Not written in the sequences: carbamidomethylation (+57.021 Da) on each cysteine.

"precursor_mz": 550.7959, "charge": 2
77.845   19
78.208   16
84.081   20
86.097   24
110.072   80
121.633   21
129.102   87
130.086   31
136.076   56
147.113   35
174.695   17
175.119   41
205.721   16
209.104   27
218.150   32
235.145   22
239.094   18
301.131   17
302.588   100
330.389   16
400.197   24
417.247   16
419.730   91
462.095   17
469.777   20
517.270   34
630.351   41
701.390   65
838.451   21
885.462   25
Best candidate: VYHALGNQAK - very strong, 99%
Modifications: none | Molecular formula: C49H77N15O14 | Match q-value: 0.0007 | Source protein: DM2 domain-containing protein (ASPBRDRAFT_155725, A0A1L9UG55) | Species: Aspergillus brasiliensis | Observed mass: 1099.577 Da
Annotated peaks: 84.08 immonium K-NH3; 86.10 immonium L/I; 110.07 immonium H; 129.10 y_1-H2O; 130.09 y_1-NH3; 136.08 immonium Y; 147.11 y_1; 209.10 internal-HA; 218.15 y_2; 235.15 a_2; 301.13 internal-YH; 400.20 b_3; 419.73 y_8 2+; 517.27 y_5; 630.35 y_6; 701.39 y_7; 838.45 y_8

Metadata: Species sampled: Aspergillus brasiliensis CBS 101740. Proteins were cut into peptides with trypsin. Acquisition instrument: Q Exactive HF.